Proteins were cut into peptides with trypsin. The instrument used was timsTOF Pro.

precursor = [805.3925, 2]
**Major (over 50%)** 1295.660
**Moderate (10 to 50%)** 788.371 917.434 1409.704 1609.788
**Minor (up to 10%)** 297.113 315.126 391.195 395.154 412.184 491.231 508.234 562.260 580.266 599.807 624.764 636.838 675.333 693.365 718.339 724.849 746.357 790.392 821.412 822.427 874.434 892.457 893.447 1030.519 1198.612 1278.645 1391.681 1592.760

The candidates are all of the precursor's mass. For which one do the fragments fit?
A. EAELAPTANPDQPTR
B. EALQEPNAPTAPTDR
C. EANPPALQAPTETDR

Candidate C, EANPPALQAPTETDR.

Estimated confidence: very strong
Explained peaks:
391.20  y3
395.15  b4-NH3
412.18  b4
491.23  b5-H2O
562.26  b6-H2O
580.27  b6
599.81  y11++
693.37  b7
718.34  y6
821.41  b8
874.43  b9-H2O
892.46  b9
917.43  y8
1030.52  y9
1198.61  y11
1278.65  y12-NH3
1295.66  y12
1391.68  y13-H2O
1409.70  y13
1609.79  parent